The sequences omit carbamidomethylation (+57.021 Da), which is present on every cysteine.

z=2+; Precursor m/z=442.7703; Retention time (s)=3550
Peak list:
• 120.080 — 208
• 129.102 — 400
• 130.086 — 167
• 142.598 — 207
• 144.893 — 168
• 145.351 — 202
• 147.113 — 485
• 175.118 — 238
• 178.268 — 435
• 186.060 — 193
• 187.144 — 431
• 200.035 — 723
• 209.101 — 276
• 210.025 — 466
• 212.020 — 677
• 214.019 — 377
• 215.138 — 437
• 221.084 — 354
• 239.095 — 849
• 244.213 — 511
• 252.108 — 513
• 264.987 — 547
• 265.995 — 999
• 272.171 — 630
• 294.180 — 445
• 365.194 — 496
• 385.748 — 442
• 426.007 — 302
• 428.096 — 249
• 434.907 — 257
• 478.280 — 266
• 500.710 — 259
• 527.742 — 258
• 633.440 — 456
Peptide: [Carbamyl]-AHLILFK
Conf.: likely
Measured neutral mass: 883.526 Da
Interpreted peaks:
120.080  imm(F)
129.102  y1-H2O
130.086  y1-NH3
147.113  y1
252.108  b2
294.180  y2
365.194  b3
385.748  y6²⁺
478.280  b4
633.440  y5

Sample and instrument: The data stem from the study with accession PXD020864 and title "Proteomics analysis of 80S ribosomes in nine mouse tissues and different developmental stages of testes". The sample was obtained from Mus musculus. Sample conditions: material: testis; time: adult; extract: 80S ribosome (monosome) proteins. For digestion, trypsin was used. Mass spectrometer: Orbitrap Fusion Lumos. Fragmentation method: HCD.